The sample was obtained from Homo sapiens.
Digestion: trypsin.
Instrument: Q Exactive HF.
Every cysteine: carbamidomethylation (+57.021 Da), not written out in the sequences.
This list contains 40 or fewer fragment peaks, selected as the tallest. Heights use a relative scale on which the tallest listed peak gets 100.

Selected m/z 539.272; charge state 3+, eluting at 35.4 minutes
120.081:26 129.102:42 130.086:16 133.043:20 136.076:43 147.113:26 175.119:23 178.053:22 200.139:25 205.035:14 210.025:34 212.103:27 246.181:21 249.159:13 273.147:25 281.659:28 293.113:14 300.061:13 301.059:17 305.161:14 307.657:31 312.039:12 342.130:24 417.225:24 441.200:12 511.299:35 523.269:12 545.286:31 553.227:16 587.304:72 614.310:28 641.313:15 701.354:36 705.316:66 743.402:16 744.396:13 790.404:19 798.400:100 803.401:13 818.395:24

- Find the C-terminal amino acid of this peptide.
  Residue: lysine (K).

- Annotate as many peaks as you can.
  147.113 is y1 +K | 246.181 is y2 +V | 587.304 is y5 +PED | 798.400 is y7 +PN | 417.225 is b3 +RLM[Oxidation] | 545.286 is b4 +Q | 273.147 is b4²⁺ | 705.316 is b5 +C | 818.395 is b6 +L | 129.102 is y1-H2O | 130.086 is y1-NH3 | 790.404 is a6 | 212.103 is internal PN | 342.130 is internal PED | 441.200 is internal PEDV | 553.227 is internal PNPED | 133.043 is immonium C(cam)

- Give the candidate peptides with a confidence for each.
  RLM[Oxidation]QCLPNPEDVK, 99%

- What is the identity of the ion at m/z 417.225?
  Peak m/z 417.225 -> b3: the first 3 residues (RLM), charge 1+.

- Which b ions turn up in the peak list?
  b3, b4, b5 and b6.

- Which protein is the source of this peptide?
  C4b-binding protein alpha chain (C4BPA, P04003), residues 554 to 566.

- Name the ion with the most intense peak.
  m/z 798.400 is assigned as y7, that is, the last 7 residues (PNPEDVK), charge 1+.